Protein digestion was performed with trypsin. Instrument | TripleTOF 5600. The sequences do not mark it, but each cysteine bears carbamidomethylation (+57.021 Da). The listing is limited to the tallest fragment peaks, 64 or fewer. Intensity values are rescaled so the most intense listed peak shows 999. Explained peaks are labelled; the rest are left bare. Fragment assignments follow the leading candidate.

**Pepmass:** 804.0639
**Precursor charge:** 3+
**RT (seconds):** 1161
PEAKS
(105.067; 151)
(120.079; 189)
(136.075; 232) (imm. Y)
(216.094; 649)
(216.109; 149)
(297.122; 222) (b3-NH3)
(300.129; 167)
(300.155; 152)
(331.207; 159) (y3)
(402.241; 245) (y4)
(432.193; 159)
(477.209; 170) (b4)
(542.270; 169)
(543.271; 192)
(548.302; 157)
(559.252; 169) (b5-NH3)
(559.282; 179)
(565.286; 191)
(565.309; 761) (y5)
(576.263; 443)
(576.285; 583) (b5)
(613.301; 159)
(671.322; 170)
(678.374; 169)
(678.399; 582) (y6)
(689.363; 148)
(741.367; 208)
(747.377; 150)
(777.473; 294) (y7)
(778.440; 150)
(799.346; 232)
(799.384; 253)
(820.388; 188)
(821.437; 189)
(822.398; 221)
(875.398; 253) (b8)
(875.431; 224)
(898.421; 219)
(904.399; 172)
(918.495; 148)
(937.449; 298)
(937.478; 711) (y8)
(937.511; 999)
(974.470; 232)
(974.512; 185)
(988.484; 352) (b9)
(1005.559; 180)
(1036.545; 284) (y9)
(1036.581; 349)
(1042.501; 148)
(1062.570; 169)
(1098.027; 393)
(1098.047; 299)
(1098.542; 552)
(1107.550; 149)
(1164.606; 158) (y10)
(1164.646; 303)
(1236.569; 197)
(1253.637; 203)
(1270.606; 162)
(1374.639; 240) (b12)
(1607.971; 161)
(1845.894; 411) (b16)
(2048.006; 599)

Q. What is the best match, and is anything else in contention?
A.
  QGQYVPMAIEEQVCVIYAGVR, 99%

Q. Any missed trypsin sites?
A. None present.

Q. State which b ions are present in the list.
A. b4, b5, b8, b9, b12 and b16.

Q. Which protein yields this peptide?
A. ATP synthase subunit alpha (A0AAF5DFQ2), residues 456 to 476; number of other genes with the same peptide: 1.